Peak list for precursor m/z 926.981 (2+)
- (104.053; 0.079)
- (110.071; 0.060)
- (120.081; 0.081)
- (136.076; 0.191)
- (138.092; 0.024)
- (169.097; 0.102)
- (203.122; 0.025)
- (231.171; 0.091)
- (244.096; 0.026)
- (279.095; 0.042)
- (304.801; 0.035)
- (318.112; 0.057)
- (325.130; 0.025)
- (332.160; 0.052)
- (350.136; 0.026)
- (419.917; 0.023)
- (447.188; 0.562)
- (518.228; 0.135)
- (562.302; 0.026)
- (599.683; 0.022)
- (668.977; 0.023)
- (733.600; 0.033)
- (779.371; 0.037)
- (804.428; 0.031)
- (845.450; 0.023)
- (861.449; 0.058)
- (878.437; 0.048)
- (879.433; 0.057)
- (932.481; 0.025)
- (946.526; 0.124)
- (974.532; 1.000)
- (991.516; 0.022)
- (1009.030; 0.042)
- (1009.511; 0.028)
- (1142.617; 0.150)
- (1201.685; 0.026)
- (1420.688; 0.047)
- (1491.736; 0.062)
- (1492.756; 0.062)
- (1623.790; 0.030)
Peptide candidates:
* RYIEELGLPAYDAMVL (99%)
Elemental formula: C85H133N19O25S; Calculated monoisotopic mass: 1851.9441 Da; Explained intensity: 75%; Cleavages seen: 8 of 15; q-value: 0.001; Source protein: Aspartyl/glutamyl-tRNA(Asn/Gln) amidotransferase subunit B (gatB, A0A086DQ38); Location: 303-318; Neutral mass: 1851.947 Da
Peak assignments: 104.053 = immonium M; 136.076 = immonium Y; 169.097 = int PA; 231.171 = y(2); 318.112 = int DAM; 332.160 = int PAY; 350.136 = int AYD; 447.188 = int PAYD; 518.228 = int PAYDA; 562.302 = b(4); 804.428 = b(6); 861.449 = b(7); 879.433 = y(8); 974.532 = b(8); 1142.617 = b(10); 1420.688 = b(12); 1491.736 = b(13)

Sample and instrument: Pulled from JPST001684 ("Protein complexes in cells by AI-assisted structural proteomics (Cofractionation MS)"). This sample is of Bacillus subtilis subsp. subtilis str. 168 origin. Sample details: strain: 168. The peptides result from digestion with trypsin. The mass spectrometer was Q Exactive.